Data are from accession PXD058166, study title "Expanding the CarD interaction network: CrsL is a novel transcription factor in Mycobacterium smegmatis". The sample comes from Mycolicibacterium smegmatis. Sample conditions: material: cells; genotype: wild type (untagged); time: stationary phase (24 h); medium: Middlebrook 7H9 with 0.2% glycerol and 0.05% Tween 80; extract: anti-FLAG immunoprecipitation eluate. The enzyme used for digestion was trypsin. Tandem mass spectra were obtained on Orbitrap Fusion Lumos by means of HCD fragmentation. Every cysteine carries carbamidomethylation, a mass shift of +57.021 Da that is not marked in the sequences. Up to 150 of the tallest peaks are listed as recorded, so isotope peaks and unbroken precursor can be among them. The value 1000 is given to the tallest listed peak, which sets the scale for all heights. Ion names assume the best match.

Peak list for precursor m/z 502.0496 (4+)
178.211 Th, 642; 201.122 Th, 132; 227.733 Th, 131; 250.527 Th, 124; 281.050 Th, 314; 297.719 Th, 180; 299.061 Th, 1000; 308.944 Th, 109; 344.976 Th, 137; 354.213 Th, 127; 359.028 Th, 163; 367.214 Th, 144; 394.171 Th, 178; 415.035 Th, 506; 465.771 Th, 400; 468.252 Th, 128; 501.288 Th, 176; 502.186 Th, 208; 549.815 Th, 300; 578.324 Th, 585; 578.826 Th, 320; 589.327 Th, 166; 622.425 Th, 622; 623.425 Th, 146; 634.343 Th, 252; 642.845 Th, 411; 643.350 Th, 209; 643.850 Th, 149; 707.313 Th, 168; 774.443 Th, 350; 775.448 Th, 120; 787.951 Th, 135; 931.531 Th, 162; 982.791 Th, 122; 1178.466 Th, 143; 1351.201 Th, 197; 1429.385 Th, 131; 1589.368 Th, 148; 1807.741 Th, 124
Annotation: 589.327 is y5, 774.443 is y7, 465.771 is y9 2+, 549.815 is y11 2+, 578.324 is y12 2+, 642.845 is y13 2+, 622.425 is b6, 578.826 is y12 2+ 13C, 623.425 is b6 13C, 643.350 is y13 2+ 13C, 643.850 is y13 2+ 13C2, 775.448 is y7 13C
Candidate peptides:
1) LGKPLLVEGPAGVGKTELAR 0.90
Mods: none; Error: -1.9 ppm; Explained intensity: 39%; Bonds covered: 7 of 19; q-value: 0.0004; Protein match: ATPase associated with various cellular activities (MSMEG_4583, A0R114); Protein's organism: Mycolicibacterium smegmatis